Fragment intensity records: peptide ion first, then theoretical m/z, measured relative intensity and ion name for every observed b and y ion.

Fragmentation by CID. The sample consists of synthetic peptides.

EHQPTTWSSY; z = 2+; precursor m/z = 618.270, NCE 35
182.081,205 [y1]
267.109,65 [b2]
269.113,560 [y2]
297.138,5 [b5²⁺]
356.145,411 [y3]
395.167,168 [b3]
440.701,51 [b7²⁺]
484.217,57 [b8²⁺]
492.220,28 [b4]
527.733,403 [b9²⁺]
542.225,370 [y4]
553.749,14 [y9²⁺]
593.268,224 [b5]
643.272,188 [y5]
694.315,302 [b6]
744.320,14 [y6]
841.373,158 [y7]
880.395,999 [b7]
967.427,563 [b8]
969.431,74 [y8]
1054.459,261 [b9]
1106.490,6 [y9]

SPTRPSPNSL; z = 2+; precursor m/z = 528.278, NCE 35
185.092,72 [b2]
219.134,162 [y2]
270.150,6 [b5²⁺]
286.140,9 [b3]
333.177,13 [y3]
362.193,48 [b7²⁺]
385.711,3 [y7²⁺]
419.214,273 [b8²⁺]
430.230,386 [y4]
436.235,59 [y8²⁺]
442.241,779 [b4]
462.730,999 [b9²⁺]
484.762,203 [y9²⁺]
517.262,19 [y5]
539.294,27 [b5]
614.314,618 [y6]
626.326,546 [b6]
723.378,19 [b7]
770.416,67 [y7]
837.421,328 [b8]
871.463,95 [y8]
924.453,47 [b9]
968.516,5 [y9]

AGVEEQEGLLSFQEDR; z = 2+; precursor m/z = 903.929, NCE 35
290.146,27 [y2]
357.177,15 [b4]
419.188,59 [y3]
486.219,33 [b5]
504.261,1 [y8²⁺]
547.247,163 [y4]
597.293,29 [y10²⁺]
614.278,47 [b6]
661.323,2 [y11²⁺]
694.315,300 [y5]
743.321,125 [b7]
781.348,999 [y6]
790.365,36 [y13²⁺]
800.342,44 [b8]
839.900,10 [y14²⁺]
868.410,24 [y15²⁺]
894.432,553 [y7]
913.426,75 [b9]
1007.516,93 [y8]
1026.510,390 [b10]
1064.537,477 [y9]
1113.542,99 [b11]
1193.580,222 [y10]
1260.611,44 [b12]
1321.638,124 [y11]
1388.669,50 [b13]
1450.681,77 [y12]
1517.712,39 [b14]
1579.724,11 [y13]
1632.739,26 [b15]
1678.792,1 [y14]

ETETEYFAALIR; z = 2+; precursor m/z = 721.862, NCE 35
231.098,33 [b2]
288.203,258 [y2]
360.140,47 [b3]
401.287,573 [y3]
427.250,5 [y7²⁺]
461.188,33 [b4]
472.324,553 [y4]
542.295,35 [y9²⁺]
543.361,516 [y5]
590.230,163 [b5]
606.817,32 [y10²⁺]
657.340,18 [y11²⁺]
690.430,727 [y6]
753.294,99 [b6]
853.493,999 [y7]
900.362,78 [b7]
971.399,153 [b8]
982.536,243 [y8]
1042.436,173 [b9]
1083.583,233 [y9]
1155.520,154 [b10]
1212.626,86 [y10]
1268.604,125 [b11]

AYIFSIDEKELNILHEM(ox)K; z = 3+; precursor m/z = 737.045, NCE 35
212.099,1 [y3²⁺]
235.108,83 [b2]
280.628,2 [y4²⁺]
294.148,22 [y2]
337.171,8 [y5²⁺]
348.192,78 [b3]
393.713,4 [y6²⁺]
423.191,17 [y3]
450.734,10 [y7²⁺]
495.260,20 [b4]
507.276,27 [y8²⁺]
534.274,3 [b9²⁺]
560.250,51 [y4]
571.797,7 [y9²⁺]
582.292,12 [b5]
598.795,10 [b10²⁺]
635.845,18 [y10²⁺]
655.337,8 [b11²⁺]
673.334,74 [y5]
695.376,16 [b6]
700.366,49 [y11²⁺]
712.359,36 [b12²⁺]
757.880,98 [y12²⁺]
768.901,19 [b13²⁺]
786.418,16 [y6]
810.403,14 [b7]
814.422,127 [y13²⁺]
857.938,446 [y14²⁺]
893.972,31 [b15²⁺]
900.461,79 [y7]
931.472,999 [y15²⁺]
939.446,8 [b8]
958.494,62 [b16²⁺]
988.014,579 [y16²⁺]
1013.545,15 [y8]
1032.011,23 [b17²⁺]
1067.541,6 [b9]
1069.546,11 [y17²⁺]
1142.587,6 [y9]
1196.583,23 [b10]
1270.682,3 [y10]
1309.667,8 [b11]
1399.725,3 [y11]
1423.710,6 [b12]
1536.794,3 [b13]
1649.879,1 [b14]

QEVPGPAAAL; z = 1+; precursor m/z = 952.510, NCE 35
274.176,1 [y3]
345.213,1 [y4]
357.177,1 [b3]
442.266,34 [y5]
454.230,1 [b4]
499.287,7 [y6]
511.251,2 [b5]
596.340,999 [y7]
608.304,1 [b6]
679.341,19 [b7]
695.409,102 [y8]
750.378,69 [b8]
821.415,127 [b9]
824.451,1 [y9]

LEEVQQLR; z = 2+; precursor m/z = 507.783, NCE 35
175.119,69 [y1]
243.134,389 [b2]
272.664,5 [y4²⁺]
288.203,129 [y2]
322.198,6 [y5²⁺]
372.177,172 [b3]
386.719,26 [y6²⁺]
416.262,207 [y3]
451.241,39 [y7²⁺]
471.245,170 [b4]
544.320,460 [y4]
599.304,71 [b5]
643.389,314 [y5]
727.362,68 [b6]
772.431,999 [y6]
840.446,85 [b7]
901.474,55 [y7]

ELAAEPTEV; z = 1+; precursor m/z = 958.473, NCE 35
314.171,9 [b3]
348.177,16 [y3]
385.208,9 [b4]
445.229,999 [y4]
514.251,125 [b5]
574.272,93 [y5]
611.304,13 [b6]
645.309,74 [y6]
712.351,64 [b7]
716.346,69 [y7]
829.430,47 [y8]
841.394,623 [b8]

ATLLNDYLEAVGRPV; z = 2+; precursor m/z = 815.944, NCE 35
286.176,9 [b3]
371.240,90 [y3]
399.260,30 [b4]
428.262,569 [y4]
502.282,1 [y9²⁺]
513.303,36 [b5]
527.330,164 [y5]
598.367,212 [y6]
628.330,30 [b6]
673.359,20 [y12²⁺]
708.878,844 [b13²⁺]
727.410,169 [y7]
729.901,11 [y13²⁺]
757.404,69 [b14²⁺]
780.425,4 [y14²⁺]
791.393,32 [b7]
840.494,93 [y8]
904.477,87 [b8]
1003.557,79 [y9]
1033.520,97 [b9]
1104.557,101 [b10]
1118.584,66 [y10]
1203.626,367 [b11]
1232.627,133 [y11]
1260.647,83 [b12]
1345.711,26 [y12]
1416.748,999 [b13]
1458.795,3 [y13]

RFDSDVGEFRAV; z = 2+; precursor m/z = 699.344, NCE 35
304.177,75 [b2]
345.224,10 [y3]
389.180,3 [b7²⁺]
389.216,3 [y7²⁺]
419.204,413 [b3]
453.701,6 [b8²⁺]
490.246,5 [y9²⁺]
492.293,600 [y4]
506.236,25 [b4]
527.235,7 [b9²⁺]
547.759,4 [y10²⁺]
605.286,394 [b10²⁺]
621.263,948 [b5]
621.293,948 [y11²⁺]
621.336,948 [y5]
640.805,135 [b11²⁺]
678.357,112 [y6]
720.331,59 [b6]
777.353,999 [b7]
777.425,999 [y7]
892.452,24 [y8]
906.395,551 [b8]
979.484,411 [y9]
1053.464,54 [b9]
1094.511,52 [y10]
1209.565,1 [b10]
1241.580,61 [y11]